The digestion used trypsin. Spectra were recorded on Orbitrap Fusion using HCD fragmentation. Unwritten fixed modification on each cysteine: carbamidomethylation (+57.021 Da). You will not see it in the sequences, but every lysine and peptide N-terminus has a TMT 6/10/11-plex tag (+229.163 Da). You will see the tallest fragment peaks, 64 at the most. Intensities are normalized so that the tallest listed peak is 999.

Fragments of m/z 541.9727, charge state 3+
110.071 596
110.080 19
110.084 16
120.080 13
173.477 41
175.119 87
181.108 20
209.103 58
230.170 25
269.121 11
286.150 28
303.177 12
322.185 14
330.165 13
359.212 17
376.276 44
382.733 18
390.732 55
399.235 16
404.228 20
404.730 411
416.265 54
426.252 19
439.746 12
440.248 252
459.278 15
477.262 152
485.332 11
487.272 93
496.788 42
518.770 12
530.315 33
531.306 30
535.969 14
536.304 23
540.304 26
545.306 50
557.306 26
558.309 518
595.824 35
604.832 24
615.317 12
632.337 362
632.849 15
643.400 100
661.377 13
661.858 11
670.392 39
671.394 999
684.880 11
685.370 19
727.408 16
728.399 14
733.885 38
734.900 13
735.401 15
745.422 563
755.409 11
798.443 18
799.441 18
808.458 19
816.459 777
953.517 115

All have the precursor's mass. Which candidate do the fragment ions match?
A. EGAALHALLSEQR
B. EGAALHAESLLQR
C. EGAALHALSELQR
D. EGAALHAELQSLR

C = EGAALHALSELQR. A count of matched b and y ions gives 17 for A, 16 for B, 19 for C and 13 for D.

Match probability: 0.99
Peak assignments: 175.119 [y1], 303.177 [y2], 416.265 [y3], 545.306 [y4], 632.337 [y5], 745.422 [y6], 816.459 [y7], 953.517 [y8], 477.262 [y8²⁺], 359.212 [b1], 487.272 [b3], 558.309 [b4], 671.394 [b5], 808.458 [b6], 404.730 [b6²⁺], 440.248 [b7²⁺], 496.788 [b8²⁺], 540.304 [b9²⁺], 604.832 [b10²⁺], 286.150 [y2-NH3], 399.235 [y3-NH3], 727.408 [y6-H2O], 728.399 [y6-NH3], 798.443 [y7-H2O], 531.306 [b9-H2O²⁺], 595.824 [b10-H2O²⁺], 459.278 [a3], 530.315 [a4], 643.400 [a5], 535.969 [parent-H2O³⁺], 181.108 [internal HA-CO], 209.103 [internal HA], 322.185 [internal ALH], 330.165 [internal LSE], 110.071 [Imm-H], 230.170 [whole tag], 536.304 [parent-H2O³⁺ iso1], 799.441 [y7-H2O iso1]